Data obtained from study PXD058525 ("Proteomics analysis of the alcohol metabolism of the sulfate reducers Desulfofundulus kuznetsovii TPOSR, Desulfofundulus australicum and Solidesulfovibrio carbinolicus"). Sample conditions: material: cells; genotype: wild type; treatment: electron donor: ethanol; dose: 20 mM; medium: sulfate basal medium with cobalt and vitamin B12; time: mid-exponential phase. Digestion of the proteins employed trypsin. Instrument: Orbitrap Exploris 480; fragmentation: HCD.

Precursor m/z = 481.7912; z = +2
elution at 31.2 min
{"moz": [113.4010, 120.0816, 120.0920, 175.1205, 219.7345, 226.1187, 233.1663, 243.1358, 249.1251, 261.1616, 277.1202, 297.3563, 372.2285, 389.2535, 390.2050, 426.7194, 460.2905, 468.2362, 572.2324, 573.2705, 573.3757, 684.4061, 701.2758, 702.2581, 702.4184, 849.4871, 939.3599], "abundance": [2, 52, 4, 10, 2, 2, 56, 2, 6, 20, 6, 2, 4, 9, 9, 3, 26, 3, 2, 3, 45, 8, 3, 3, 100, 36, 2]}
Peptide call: LFELATLR
Conf.: 99%
Mods: none | Elemental formula: C45H75N11O12 | Calculated monoisotopic mass: 961.5597 Da | Error: +8.5 ppm | Share of listed intensity explained: 92% | Bond coverage: 6 of 7 | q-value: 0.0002 | Protein match: DNA repair protein RecN (C3Y92_00310, A0A4P6HG89) | Location: 286-293 | Observed mass: 961.568 Da | Order taken from the database: T6-L7
Fragment assignments:
120.08 imm. F
175.12 y1
233.17 a2
243.14 int EL
249.13 int FE-CO
261.16 b2
277.12 int FE
372.23 y3-NH3
389.25 y3
390.21 b3
460.29 y4
573.38 y5
684.41 y6-H2O
702.42 y6
849.49 y7